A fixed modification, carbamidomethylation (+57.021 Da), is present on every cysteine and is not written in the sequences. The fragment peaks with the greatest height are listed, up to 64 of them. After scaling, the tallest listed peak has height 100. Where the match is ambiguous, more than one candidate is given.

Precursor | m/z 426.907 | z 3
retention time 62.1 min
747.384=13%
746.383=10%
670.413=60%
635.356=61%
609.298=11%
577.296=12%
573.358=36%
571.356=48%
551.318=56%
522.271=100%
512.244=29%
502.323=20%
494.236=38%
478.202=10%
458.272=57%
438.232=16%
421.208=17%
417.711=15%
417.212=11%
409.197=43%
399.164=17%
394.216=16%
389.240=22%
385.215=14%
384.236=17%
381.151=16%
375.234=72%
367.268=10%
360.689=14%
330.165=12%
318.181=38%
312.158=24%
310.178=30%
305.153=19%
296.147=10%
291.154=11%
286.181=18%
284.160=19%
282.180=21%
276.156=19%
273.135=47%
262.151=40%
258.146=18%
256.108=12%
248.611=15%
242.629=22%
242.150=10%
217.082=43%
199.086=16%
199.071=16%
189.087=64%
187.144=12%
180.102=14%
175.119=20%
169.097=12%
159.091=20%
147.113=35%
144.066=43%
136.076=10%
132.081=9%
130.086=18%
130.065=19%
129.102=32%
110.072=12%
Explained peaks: 110.072 [imm H], 129.102 [y1-H2O], 130.086 [y1-NH3], 147.113 [y1], 258.146 [y2-H2O], 276.156 [y2], 282.180 [internal-PAL], 296.147 [b6-H2O^2+], 305.153 [b6^2+], 375.234 [y7-H2O^2+], 381.151 [b4-H2O], 384.236 [y7^2+], 389.240 [y3], 399.164 [b4], 494.236 [b5-H2O], 502.323 [y4], 512.244 [b5], 573.358 [y5], 609.298 [b6], 670.413 [y6]
Best candidate: SSHSLPPALLEK (confidence 0.99)
Modified residues: none
Elemental formula: C57H95N15O18
Explained intensity: 32%
Bonds covered: 8 of 11
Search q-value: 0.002
Measured neutral mass: 1277.699 Da
Termini: one end was not made by the enzyme
Order not shown by the fragments: S1-S4

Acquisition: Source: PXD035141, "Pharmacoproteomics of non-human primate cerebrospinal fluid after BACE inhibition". The sample derives from Macaca mulatta. Sample conditions: material: cerebrospinal fluid. The sample was digested using trypsin. Spectra were recorded on Q Exactive using HCD fragmentation.